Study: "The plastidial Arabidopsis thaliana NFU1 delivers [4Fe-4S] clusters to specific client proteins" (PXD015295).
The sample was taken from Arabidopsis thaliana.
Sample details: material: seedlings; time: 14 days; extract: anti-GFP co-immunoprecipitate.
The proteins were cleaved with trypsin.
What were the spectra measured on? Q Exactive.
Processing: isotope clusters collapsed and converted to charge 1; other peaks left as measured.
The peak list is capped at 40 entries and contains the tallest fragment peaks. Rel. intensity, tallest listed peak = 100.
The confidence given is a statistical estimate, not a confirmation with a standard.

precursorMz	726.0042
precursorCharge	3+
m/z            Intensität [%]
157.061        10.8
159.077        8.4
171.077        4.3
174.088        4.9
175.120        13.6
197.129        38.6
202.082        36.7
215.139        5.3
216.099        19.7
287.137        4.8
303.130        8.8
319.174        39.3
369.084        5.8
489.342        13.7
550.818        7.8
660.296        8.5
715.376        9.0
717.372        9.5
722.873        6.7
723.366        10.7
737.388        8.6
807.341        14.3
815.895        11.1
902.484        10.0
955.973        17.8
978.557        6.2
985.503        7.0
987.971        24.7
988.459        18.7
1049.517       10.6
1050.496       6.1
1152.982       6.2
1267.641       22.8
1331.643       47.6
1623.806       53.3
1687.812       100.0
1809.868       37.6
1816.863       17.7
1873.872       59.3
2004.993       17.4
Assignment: SNTGEGGELPSRM[Oxidation]EPLADGSR, probability 99%
Mods: oxidation on M13 | Chemical formula: C86H142N28O36S | Calculated mass: 2174.9862 Da | Precursor mass error: +2.1 ppm | Bonds covered: 10 of 20 | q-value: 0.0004 | Neutral mass: 2174.991 Da | Order not shown by the fragments: S1-N2, G7-E8, P10-E14, P15-D18, G19-S20
Marked peaks:
y16	1687.812
y18	1873.872
y16-CH4SO	1623.806
y12	1331.643
y3	319.174
y18-CH4SO	1809.868
b2	202.082
y19 2+	987.971
y12-CH4SO	1267.641
internal-NT	216.099
y19-CH4SO 2+	955.973
y17	1816.863
y1	175.120
y15 2+	815.895
y7	715.376
b3	303.130
internal-TG	159.077
y13 2+	722.873
a2	174.088